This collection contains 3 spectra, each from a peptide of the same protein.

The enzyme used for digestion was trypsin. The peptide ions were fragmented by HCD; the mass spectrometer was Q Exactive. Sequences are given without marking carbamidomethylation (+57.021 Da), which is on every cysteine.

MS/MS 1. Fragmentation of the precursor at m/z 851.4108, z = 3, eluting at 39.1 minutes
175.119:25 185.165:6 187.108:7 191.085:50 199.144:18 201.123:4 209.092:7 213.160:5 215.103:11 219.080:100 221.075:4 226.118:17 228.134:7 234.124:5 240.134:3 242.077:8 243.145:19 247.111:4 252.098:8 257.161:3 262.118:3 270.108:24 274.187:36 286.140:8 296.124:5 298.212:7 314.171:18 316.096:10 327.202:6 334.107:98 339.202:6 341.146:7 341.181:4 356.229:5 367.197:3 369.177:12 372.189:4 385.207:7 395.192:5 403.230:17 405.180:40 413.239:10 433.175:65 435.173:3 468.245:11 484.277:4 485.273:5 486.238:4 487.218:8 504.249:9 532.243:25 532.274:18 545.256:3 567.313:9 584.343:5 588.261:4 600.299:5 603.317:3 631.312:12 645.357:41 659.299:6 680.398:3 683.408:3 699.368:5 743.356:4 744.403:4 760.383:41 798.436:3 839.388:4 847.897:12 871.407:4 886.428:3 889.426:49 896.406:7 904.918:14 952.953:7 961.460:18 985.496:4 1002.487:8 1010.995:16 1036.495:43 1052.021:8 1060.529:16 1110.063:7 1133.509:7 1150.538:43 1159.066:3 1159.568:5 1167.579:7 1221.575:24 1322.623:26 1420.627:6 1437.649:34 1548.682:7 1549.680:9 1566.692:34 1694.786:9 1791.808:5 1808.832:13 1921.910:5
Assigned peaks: {"b2": 219.080, "b3": 334.107, "b4": 433.175, "a2": 191.085, "y7": 889.426, "y9": 1150.538, "y8": 1036.495, "y5": 645.357, "y6": 760.383, "a4": 405.180, "y2": 274.187, "y13": 1566.692, "y12": 1437.649, "y11": 1322.623, "y1": 175.119, "b5": 532.243, "y10": 1221.575, "b3-CH4SO": 270.108, "int(NK)": 243.145, "int(DVV)": 314.171, "int(VV)": 199.144, "y4": 532.274, "y16²⁺": 961.460, "y3": 403.230, "y18²⁺": 1060.529, "y15²⁺": 904.918, "y15": 1808.832, "b6": 631.312, "b4-CH4SO": 369.177, "y14²⁺": 847.897, "int(DV)": 215.103, "b5-CH4SO": 468.245, "int(DVVV)": 413.239, "b3-H2O": 316.096, "a5": 504.249, "y14": 1694.786, "b6-CH4SO": 567.313, "y13-H2O+i": 1549.680, "int(NKED)": 487.218, "int(ADV)": 286.140, "y18-NH3²⁺": 1052.021, "int(ADVV)": 385.207, "int(IN)": 228.134, "y19²⁺": 1110.063, "int(VVV)": 298.212, "y16-NH3²⁺": 952.953, "y20²⁺": 1167.579, "int(DV-CO)": 187.108, "y15-NH3²⁺": 896.406, "y13-H2O": 1548.682, "y9-NH3": 1133.509, "int(VI-CO)": 185.165, "int(VIN)": 327.202, "y12-NH3": 1420.627, "y20-NH3²⁺+i": 1159.568, "int(VI)": 213.160, "int(NF-CO)": 234.124, "y15-NH3": 1791.808, "int(INK)": 356.229, "y16": 1921.910, "int(INKE)": 485.273, "y14-NH3²⁺": 839.388, "int(NKE)": 372.189, "y6-NH3": 743.356, "b7": 744.403, "int(NF)": 262.118, "y20-NH3²⁺": 1159.066, "y2-NH3": 257.161, "b7-CH4SO": 680.398, "a6": 603.317}
First choice: M[+15.9949]ADVVVINKEDTANFEDIEEVR (99%)

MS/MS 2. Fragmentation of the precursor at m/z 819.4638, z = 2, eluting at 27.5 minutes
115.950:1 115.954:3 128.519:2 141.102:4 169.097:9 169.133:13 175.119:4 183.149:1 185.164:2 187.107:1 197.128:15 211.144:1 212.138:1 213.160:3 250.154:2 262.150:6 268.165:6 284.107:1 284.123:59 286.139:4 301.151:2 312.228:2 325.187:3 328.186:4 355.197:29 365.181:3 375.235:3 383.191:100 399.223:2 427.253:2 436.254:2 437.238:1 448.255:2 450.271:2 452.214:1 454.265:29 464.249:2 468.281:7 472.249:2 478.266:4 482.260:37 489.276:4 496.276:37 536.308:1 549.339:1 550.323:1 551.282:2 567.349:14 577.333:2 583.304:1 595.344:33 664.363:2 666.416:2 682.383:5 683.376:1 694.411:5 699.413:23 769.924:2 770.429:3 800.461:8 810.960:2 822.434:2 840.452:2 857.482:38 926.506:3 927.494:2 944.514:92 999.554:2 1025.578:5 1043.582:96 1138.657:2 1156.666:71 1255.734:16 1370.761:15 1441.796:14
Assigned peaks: {"b4": 383.191, "y10": 1043.582, "y9": 944.514, "y11": 1156.666, "int(PAD)": 284.123, "y8": 857.482, "b5": 482.260, "int(PADVI)": 496.276, "b6": 595.344, "a5": 454.265, "a4": 355.197, "y6": 699.413, "y12": 1255.734, "b2": 197.128, "y13": 1370.761, "y14": 1441.796, "a6": 567.349, "a2": 169.133, "int(PA)": 169.097, "y7": 800.461, "b3": 268.165, "y2": 262.150, "y10-H2O": 1025.578, "y6-NH3": 682.383, "b7": 694.411, "y1": 175.119, "int(PA-CO)": 141.102, "y4": 489.276, "int(ADV)": 286.139, "int(DVI)": 328.186, "int(PIN)": 325.187, "int(VI)": 213.160, "b4-H2O": 365.181, "y9-H2O": 926.506, "y3": 375.235, "y15²⁺+i": 770.429, "int(VI-CO)": 185.164, "int(DVIV)": 427.253, "y11-H2O": 1138.657, "b6-H2O": 577.333, "y9-NH3": 927.494, "b5-H2O": 464.249, "a7": 666.416, "y4-NH3": 472.249, "int(ADVI)": 399.223, "y8-NH3": 840.452, "b3-H2O": 250.154, "int(VIV)": 312.228, "y15²⁺": 769.924, "int(PI-CO)": 183.149, "int(VS)": 187.107, "int(PI)": 211.144}
First choice: VPADVIVSGTPINISR (99%)

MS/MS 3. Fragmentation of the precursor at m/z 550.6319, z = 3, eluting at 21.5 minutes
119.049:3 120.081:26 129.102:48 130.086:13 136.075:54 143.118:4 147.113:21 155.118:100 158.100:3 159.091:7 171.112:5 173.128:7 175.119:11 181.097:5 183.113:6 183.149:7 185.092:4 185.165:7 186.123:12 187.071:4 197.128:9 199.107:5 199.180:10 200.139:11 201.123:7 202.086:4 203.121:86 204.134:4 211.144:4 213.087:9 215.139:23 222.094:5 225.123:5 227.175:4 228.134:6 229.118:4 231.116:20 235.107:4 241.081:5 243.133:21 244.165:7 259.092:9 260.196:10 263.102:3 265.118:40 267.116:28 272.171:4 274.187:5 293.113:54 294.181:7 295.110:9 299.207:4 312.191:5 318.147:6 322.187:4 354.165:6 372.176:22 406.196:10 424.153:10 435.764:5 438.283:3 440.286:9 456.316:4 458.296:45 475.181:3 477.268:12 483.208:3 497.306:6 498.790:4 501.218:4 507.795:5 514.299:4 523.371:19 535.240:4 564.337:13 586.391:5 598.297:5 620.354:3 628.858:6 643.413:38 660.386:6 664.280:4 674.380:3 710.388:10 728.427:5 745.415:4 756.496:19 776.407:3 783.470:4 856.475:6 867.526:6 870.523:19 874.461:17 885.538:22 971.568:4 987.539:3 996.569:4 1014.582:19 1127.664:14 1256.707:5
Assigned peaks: {"a2": 203.121, "immonium Y": 136.075, "y1-H2O": 129.102, "y4": 458.296, "y6": 643.413, "int(ELE)": 372.176, "y8": 885.538, "y1": 147.113, "b2": 231.116, "y9": 1014.582, "y7": 756.496, "y10": 1127.664, "y1-NH3": 130.086, "y10²⁺": 564.337, "int(YEL)": 406.196, "y2": 260.196, "y12²⁺": 710.388, "int(MYE)": 424.153, "y4-H2O": 440.286, "int(PTL-H2O)": 294.181, "y8-H2O": 867.526, "int(ELE-H2O)": 354.165, "y11²⁺": 628.858, "int(PTL)": 312.191, "y9²⁺": 507.795, "y11": 1256.707, "y5": 586.391, "y9-H2O²⁺": 498.790, "int(ELEE)": 501.218, "int(IGK)": 299.207, "int(YELE)": 535.240, "y9-H2O": 996.569}
First choice: VMYELEEIGKPTLK (99%)

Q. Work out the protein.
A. CobW/HypB/UreG nucleotide-binding domain-containing protein (COPRO5265_1089, B5Y9F3, Coprothermobacter proteolyticus).

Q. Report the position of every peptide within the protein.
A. MADVVVINKEDTANFEDIEEVR (261-282), VPADVIVSGTPINISR (390-405), VMYELEEIGKPTLK (416-429).

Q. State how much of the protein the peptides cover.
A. Of the 438 residues in the protein, the peptides cover 52, or 12%.